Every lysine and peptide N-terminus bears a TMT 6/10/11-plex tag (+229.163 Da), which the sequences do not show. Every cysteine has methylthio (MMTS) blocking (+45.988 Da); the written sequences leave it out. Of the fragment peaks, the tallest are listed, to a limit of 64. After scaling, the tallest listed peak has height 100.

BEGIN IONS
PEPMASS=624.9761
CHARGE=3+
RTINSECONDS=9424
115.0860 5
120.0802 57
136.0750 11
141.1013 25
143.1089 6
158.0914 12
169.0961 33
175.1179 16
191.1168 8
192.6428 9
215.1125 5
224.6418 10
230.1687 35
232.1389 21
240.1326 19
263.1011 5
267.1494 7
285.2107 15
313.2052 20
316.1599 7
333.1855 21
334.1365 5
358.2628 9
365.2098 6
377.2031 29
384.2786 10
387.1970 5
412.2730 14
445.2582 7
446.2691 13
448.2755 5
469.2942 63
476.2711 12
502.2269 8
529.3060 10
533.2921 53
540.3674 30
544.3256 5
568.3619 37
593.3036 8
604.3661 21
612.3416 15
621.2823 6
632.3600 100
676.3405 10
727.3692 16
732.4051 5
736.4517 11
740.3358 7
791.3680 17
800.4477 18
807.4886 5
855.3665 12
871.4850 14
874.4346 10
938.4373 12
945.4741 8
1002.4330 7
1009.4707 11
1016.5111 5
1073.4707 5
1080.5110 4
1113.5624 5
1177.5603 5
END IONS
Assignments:
175.1179,y1
232.1389,y2
333.1855,y3
446.2691,y4
740.3358,y6
855.3665,y7
1002.4330,y8
1073.4707,y9
621.2823,y11²⁺
377.2031,b1
476.2711,b2
533.2921,b3
632.3600,b4
800.4477,b6
871.4850,b7
158.0914,y1-NH3
215.1125,y2-NH3
316.1599,y3-NH3
412.2730,b2-CH4SO
469.2942,b3-CH4SO
568.3619,b4-CH4SO
736.4517,b6-CH4SO
807.4886,b7-CH4SO
448.2755,a2
604.3661,a4
141.1013,int(PA-CO)
169.0961,int(PA)
240.1326,int(PAA)
263.1011,int(FD)
334.1365,int(AFD)
387.1970,int(PAAF)
502.2269,int(PAAFD)
120.0802,F immonium
230.1687,whole tag
Candidate sequences:
1. M[+15.9949]VGVPAAFDM[+31.9898]MLTGR, probability 0.50
2. M[+15.9949]VGVPAAFDMM[+31.9898]LTGR, probability 0.40
The site of the modification is ambiguous.

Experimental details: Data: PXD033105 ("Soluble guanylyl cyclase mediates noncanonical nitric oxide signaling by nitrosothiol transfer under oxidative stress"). The study's record names Mus musculus and Rattus norvegicus. The proteins were cleaved with trypsin. The instrument was Q Exactive HF.